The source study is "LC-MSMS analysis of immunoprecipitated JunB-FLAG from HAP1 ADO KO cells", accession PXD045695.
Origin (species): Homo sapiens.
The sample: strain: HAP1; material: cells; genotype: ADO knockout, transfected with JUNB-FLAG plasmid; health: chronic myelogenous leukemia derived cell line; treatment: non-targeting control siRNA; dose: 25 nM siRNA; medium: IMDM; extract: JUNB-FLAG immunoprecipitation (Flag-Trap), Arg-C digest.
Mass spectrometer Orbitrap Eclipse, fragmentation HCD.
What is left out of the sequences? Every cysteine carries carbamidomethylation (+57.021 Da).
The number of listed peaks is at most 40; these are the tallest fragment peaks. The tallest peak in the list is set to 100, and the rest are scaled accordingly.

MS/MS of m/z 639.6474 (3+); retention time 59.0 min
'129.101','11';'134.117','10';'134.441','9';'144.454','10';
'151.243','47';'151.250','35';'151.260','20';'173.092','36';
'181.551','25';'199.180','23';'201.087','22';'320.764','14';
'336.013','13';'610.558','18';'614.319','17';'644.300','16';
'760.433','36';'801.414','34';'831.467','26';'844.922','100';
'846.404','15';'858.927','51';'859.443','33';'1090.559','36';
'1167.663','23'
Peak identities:
  173.092 a2
  201.087 b2
  614.319 y11(2+)
  760.433 y7
  801.414 y15(2+)
  831.467 y8
  858.927 y16(2+)
  1090.559 y10
Interpretation: AEDGGIFHCVASNIASIR - 90%
PTMs: only the fixed ones
Elemental formula: C81H129N25O27S
Matched intensity: 38%
Bonds covered: 6 of 17
From protein: Immunoglobulin superfamily DCC subclass member 3 (IGDCC3, Q8IVU1)
Protein positions: 201-218
Measured neutral mass: 1915.920 Da